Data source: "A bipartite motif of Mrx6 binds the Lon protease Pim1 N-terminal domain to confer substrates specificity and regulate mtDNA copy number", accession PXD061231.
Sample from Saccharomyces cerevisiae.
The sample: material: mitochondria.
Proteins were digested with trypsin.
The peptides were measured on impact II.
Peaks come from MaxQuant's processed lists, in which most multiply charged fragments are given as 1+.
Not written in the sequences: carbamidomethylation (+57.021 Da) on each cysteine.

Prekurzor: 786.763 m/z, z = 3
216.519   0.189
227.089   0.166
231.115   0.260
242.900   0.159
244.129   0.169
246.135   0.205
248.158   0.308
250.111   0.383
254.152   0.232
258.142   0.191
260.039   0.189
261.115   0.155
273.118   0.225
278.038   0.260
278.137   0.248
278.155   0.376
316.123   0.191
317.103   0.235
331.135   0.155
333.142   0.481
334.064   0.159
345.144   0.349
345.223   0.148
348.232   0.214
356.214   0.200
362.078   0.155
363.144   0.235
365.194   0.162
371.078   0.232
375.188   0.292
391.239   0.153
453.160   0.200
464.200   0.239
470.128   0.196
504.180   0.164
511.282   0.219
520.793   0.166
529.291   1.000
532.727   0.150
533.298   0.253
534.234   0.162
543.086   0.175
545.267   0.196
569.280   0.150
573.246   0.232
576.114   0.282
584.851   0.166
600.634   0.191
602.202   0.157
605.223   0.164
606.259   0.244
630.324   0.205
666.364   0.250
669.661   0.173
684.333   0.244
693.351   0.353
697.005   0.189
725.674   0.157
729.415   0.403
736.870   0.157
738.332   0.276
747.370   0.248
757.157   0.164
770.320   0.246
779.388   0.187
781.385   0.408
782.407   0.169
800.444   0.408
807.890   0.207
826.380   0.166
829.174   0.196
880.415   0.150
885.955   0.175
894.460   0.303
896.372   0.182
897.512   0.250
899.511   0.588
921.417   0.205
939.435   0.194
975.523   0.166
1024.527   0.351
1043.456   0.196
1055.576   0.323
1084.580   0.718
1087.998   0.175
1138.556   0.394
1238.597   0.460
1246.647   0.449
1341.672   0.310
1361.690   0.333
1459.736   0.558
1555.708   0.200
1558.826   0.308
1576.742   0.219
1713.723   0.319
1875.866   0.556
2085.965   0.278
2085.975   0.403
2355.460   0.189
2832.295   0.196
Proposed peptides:
  SGLLKETPAWYNVVASIPPSTK [90%]
Modifications: none; Elemental formula: C109H172N26O32; Cleavages seen: 8 of 21; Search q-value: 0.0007; Protein: Small ribosomal subunit protein mS23 (RSM25, P40496); Observed mass: 2357.267 Da
Fragment annotation: y2 at 248.158, y5 at 529.291, y8 at 800.444, y9 at 899.511, b3 at 258.142, b7 at 729.415, b9 at 897.512, b11 at 1246.647, b13 at 1459.736, b14 at 1558.826, y5-H2O at 511.282, b10-H2O 2+ at 533.298